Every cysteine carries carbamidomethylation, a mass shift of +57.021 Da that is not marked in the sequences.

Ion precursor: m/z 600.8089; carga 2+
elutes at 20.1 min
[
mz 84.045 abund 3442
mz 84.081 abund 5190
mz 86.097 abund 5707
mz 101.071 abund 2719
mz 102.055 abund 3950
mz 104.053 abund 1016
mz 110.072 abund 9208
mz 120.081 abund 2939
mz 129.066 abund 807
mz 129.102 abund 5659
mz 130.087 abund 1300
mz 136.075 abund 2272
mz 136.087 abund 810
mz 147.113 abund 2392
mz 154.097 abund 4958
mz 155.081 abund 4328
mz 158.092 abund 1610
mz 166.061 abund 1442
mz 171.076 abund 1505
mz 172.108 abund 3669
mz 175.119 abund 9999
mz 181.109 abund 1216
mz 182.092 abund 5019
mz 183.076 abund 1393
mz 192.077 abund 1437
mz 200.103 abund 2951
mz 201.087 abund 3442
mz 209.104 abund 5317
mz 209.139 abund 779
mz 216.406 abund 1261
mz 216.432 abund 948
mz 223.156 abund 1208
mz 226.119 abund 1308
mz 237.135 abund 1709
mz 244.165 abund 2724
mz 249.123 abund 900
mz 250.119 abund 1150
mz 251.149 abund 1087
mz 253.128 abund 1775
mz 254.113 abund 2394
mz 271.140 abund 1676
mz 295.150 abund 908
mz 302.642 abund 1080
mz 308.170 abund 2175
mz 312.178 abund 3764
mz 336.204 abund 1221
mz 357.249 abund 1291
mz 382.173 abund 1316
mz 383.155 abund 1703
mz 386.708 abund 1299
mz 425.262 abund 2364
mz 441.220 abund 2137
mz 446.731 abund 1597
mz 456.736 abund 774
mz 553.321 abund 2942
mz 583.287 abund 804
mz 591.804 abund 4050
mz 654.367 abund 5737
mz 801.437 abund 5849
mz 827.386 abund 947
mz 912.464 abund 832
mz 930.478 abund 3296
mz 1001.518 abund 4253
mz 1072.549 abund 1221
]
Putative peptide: QAAEFTQLHR (0.99)
PTMs: none | Molecular formula: C52H81N17O16 | Theoretical neutral mass: 1199.6047 Da | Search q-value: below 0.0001 | Species: Echinococcus multilocularis | Order not fixed by the main ion series: none
Fragment assignments: 84.05 imm(E-H2O), 86.10 imm(L/I), 101.07 a1, 102.06 imm(E), 110.07 imm(H), 120.08 imm(F), 158.09 y1-NH3, 172.11 a2, 175.12 y1, 182.09 b2-H2O, 183.08 b2-NH3, 200.10 b2, 201.09 int AE, 223.16 int LH-CO, 249.12 int FT, 251.15 int LH, 253.13 b3-H2O, 254.11 b3-NH3, 271.14 b3, 295.15 y2-NH3, 312.18 y2, 382.17 b4-H2O, 383.16 b4-NH3, 425.26 y3, 456.74 y7-H2O++, 553.32 y4, 591.80 precursor-H2O++, 654.37 y5, 801.44 y6, 912.46 y7-H2O, 930.48 y7, 1001.52 y8, 1072.55 y9

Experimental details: Sample source (organism): Echinococcus multilocularis. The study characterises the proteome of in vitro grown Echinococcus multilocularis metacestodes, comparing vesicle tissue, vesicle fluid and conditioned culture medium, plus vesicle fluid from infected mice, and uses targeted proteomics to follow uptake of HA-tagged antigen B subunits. Sample details: material: metacestode vesicle tissue; method: nanoLC C18, Q Exactive, data-dependent label-free. Proteins were digested with trypsin. Precursors were fragmented using HCD.